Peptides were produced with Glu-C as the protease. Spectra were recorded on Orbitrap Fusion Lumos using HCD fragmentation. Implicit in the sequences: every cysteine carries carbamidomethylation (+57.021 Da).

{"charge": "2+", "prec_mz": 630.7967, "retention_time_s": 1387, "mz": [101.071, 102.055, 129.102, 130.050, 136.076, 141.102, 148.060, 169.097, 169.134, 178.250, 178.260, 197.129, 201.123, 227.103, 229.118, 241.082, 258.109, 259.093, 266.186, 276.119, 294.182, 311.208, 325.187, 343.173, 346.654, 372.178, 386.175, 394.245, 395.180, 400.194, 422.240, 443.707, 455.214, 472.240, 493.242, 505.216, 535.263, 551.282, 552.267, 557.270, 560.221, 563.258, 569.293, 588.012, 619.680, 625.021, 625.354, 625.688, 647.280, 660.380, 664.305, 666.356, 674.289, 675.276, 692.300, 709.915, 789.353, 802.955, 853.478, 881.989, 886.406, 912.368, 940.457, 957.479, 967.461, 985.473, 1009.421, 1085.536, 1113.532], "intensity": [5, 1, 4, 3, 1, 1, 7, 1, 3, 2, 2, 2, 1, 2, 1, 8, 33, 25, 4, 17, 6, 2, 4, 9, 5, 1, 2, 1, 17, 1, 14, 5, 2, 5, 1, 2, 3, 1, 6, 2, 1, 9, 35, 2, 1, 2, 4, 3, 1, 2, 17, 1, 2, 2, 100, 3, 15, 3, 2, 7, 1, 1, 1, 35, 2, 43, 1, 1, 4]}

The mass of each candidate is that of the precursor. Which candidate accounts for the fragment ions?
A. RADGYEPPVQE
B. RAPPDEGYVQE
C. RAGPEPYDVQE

A
The b and y ions that match come to 17 for A, 8 for B and 8 for C.

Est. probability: 0.99
What each peak is:
148.060,y1
276.119,y2
472.240,y4
569.293,y5
343.173,b3
400.194,b4
563.258,b5
692.300,b6
346.654,b6++
789.353,b7
395.180,b7++
886.406,b8
443.707,b8++
985.473,b9
493.242,b9++
1113.532,b10
557.270,b10++
130.050,y1-H2O
258.109,y2-H2O
259.093,y2-NH3
455.214,y4-NH3
551.282,y5-H2O
552.267,y5-NH3
674.289,b6-H2O
675.276,b6-NH3
386.175,b7-H2O++
967.461,b9-H2O
535.263,a5
664.305,a6
957.479,a9
1085.536,a10
169.134,internal PV-CO
197.129,internal PV
227.103,internal EP
294.182,internal PPV
325.187,internal PVQ
422.240,internal PPVQ
101.071,imm Q
102.055,imm E
136.076,imm Y